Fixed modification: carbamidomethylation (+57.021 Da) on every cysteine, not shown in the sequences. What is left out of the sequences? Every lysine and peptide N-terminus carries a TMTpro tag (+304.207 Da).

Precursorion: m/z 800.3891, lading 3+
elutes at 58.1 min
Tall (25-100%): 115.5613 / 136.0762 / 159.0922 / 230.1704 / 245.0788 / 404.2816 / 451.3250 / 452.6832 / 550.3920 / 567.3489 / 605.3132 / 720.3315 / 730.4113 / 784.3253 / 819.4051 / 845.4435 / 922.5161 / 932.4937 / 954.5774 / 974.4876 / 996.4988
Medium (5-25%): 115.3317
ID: VYYDETAQEIVDEFAM(ox)R (high)
Elemental formula: C100[13C]7H160N22[15N]2O36S | Precursor mass error: +5.5 ppm | Bond coverage: 7 of 16 | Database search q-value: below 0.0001 | From protein: Protein unc-13 homolog A (Unc13a, Q4KUS2) | Location: 861-877 | Neutral mass: 2398.145 Da
Annotation:
immonium Y	136.0762
internal DE	245.0788
b(1)	404.2816
b(2)	567.3489
y(6)-CH4SO	720.3315
b(3)	730.4113
y(6)	784.3253
y(7)-CH4SO	819.4051
b(4)	845.4435
y(8)-CH4SO	932.4937
b(5)	974.4876
y(8)	996.4988

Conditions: The biological material was derived from Mus musculus. Sample details: material: medial prefrontal cortex. The digest was prepared with trypsin. Which instrument? Orbitrap Fusion Lumos.